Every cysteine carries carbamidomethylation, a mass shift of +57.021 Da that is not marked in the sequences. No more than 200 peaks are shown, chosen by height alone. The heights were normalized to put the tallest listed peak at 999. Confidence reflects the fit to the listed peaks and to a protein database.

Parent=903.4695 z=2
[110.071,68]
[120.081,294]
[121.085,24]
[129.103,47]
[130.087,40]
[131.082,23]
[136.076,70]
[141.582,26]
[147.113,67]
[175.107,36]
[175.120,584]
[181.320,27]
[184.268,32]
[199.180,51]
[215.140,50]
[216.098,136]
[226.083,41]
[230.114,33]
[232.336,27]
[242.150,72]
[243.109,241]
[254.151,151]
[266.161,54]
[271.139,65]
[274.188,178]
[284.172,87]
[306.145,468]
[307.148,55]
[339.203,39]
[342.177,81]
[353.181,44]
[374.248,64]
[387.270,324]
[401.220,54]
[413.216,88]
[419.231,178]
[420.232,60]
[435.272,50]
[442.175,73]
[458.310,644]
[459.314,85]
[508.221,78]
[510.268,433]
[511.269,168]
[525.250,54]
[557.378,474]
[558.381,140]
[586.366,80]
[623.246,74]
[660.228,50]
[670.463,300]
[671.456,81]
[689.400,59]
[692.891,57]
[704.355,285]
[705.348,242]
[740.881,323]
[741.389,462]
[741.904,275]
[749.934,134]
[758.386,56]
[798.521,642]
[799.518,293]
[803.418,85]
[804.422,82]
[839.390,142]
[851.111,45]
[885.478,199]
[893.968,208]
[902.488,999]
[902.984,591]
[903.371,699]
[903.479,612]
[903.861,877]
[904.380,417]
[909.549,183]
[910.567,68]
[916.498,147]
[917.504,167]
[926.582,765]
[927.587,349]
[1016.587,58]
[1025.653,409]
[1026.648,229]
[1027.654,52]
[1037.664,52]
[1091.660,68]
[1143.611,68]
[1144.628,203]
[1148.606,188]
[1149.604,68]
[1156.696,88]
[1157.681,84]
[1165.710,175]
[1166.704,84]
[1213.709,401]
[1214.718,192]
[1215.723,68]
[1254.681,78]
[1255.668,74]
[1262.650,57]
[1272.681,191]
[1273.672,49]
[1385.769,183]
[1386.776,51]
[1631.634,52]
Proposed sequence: TLCSMGMVQQLVALVR
How sure: highly likely
Chemical formula: C76H136N22O22S3
Theoretical neutral mass: 1804.9362 Da
Precursor mass error: -6.5 ppm
Matched intensity: 36%
Bonds covered: 12 of 15
Species: Homo sapiens
Fragment assignments: 175.120 -> y1 | 215.140 -> b2 | 274.188 -> y2 | 387.270 -> y3 | 458.310 -> y4 | 459.314 -> y4+i | 557.378 -> y5 | 558.381 -> y5+i | 670.463 -> y6 | 798.521 -> y7 | 799.518 -> y7+i | 903.479 -> precursor(2+) | 909.549 -> y8-NH3 | 926.582 -> y8 | 927.587 -> y8+i | 1025.653 -> y9 | 1026.648 -> y9+i | 1027.654 -> y9+2i | 1156.696 -> y10 | 1213.709 -> y11 | 1214.718 -> y11+i | 1215.723 -> y11+2i

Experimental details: Organism(s): Homo sapiens. Precursors were fragmented using HCD.